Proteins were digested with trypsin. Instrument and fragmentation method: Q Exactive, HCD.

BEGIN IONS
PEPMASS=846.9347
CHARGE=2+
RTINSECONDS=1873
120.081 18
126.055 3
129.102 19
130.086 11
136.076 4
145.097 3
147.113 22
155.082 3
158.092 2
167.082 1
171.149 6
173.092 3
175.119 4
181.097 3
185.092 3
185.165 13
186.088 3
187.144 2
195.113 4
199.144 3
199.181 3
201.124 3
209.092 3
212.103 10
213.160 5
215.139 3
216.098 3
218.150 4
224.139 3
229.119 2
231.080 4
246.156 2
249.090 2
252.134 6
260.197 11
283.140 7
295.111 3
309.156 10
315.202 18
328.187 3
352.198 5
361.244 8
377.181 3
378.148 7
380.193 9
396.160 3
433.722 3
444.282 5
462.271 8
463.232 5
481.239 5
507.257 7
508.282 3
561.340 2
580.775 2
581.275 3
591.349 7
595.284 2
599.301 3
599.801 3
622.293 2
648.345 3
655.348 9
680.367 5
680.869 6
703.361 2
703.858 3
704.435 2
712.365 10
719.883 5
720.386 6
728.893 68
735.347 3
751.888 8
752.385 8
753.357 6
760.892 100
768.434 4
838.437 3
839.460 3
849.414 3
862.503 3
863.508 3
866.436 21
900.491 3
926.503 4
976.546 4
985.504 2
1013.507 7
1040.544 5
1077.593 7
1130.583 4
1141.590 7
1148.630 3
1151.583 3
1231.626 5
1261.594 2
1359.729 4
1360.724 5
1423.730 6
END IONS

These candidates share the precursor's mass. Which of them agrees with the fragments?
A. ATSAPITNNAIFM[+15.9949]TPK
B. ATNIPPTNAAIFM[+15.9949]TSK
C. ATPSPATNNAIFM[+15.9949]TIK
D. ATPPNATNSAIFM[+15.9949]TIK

Final answer: D, ATPPNATNSAIFM[+15.9949]TIK.

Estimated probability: 0.99
Assigned peaks: y1 at 147.113 | y2 at 260.197 | y3 at 361.244 | y4 at 508.282 | y5 at 655.348 | y6 at 768.434 | y7 at 839.460 | y8 at 926.503 | y9 at 1040.544 | y10 at 1141.590 | y13 at 1423.730 | y13++ at 712.365 | y14++ at 760.892 | b2 at 173.092 | b5 at 481.239 | y1-H2O at 129.102 | y1-NH3 at 130.086 | y4-CH4SO at 444.282 | y5-CH4SO at 591.349 | y6-CH4SO at 704.435 | y8-CH4SO at 862.503 | y9-CH4SO at 976.546 | y10-CH4SO at 1077.593 | y11-CH4SO at 1148.630 | y13-CH4SO at 1359.729 | y13-CH4SO++ at 680.367 | y13-H2O++ at 703.361 | y13-NH3++ at 703.858 | y14-CH4SO++ at 728.893 | y14-H2O++ at 751.888 | y14-NH3++ at 752.385 | b2-H2O at 155.082 | b3-H2O at 252.134 | b5-H2O at 463.232 | a2 at 145.097 | internal PNA at 283.140 | internal PPN at 309.156 | internal FM[+15.9949]T-H2O at 378.148 | internal PPNA at 380.193 | internal FM[+15.9949]T at 396.160 | internal PPNATN at 595.284 | imm F at 120.081 | y13-CH4SO++ isotope at 680.869 | y8-CH4SO isotope at 863.508 | y13-CH4SO isotope at 1360.724